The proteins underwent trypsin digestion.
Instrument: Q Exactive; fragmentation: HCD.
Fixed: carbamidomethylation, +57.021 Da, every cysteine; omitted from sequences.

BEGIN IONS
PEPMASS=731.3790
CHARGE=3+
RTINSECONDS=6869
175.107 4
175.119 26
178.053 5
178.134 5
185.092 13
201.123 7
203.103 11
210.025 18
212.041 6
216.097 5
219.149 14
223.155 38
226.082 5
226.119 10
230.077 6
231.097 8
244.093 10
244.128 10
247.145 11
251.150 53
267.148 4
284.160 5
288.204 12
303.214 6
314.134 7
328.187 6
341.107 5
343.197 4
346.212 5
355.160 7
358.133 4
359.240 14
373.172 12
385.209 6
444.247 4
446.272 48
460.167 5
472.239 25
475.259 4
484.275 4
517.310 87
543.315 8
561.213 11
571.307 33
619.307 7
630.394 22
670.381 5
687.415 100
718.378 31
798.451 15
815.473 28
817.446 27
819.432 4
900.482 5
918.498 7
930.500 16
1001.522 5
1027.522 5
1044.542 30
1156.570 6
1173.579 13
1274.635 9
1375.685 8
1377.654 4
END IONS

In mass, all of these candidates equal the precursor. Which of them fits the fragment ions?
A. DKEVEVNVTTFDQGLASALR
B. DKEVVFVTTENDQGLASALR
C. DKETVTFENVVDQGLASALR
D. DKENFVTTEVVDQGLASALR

Choice B (DKEVVFVTTENDQGLASALR).

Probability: 99%
Ions assigned:
m/z 175.107: int TT-CO
m/z 175.119: y1
m/z 185.092: int TT-H2O
m/z 201.123: int VT
m/z 203.103: int TT
m/z 216.097: int EN-CO
m/z 219.149: int VF-CO
m/z 226.082: int EN-H2O
m/z 226.119: b2-H2O
m/z 230.077: int ND
m/z 231.097: int TE
m/z 244.093: int EN
m/z 244.128: b2
m/z 247.145: int VF
m/z 288.204: y2
m/z 328.187: int EVV
m/z 343.197: int LASA
m/z 346.212: int VVF
m/z 355.160: b3-H2O
m/z 358.133: int NDQ
m/z 359.240: y3
m/z 373.172: b3
m/z 444.247: a4
m/z 446.272: y4
m/z 460.167: int TEND
m/z 472.239: b4
m/z 475.259: int EVVF
m/z 517.310: y5
m/z 543.315: a5
m/z 571.307: b5
m/z 630.394: y6
m/z 687.415: y7
m/z 718.378: b6
m/z 798.451: y8-NH3
m/z 815.473: y8
m/z 817.446: b7
m/z 900.482: b8-H2O
m/z 918.498: b8
m/z 930.500: y9
m/z 1001.522: b9-H2O
m/z 1027.522: y10-NH3
m/z 1044.542: y10
m/z 1156.570: y11-NH3
m/z 1173.579: y11
m/z 1274.635: y12
m/z 1375.685: y13
m/z 1377.654: b12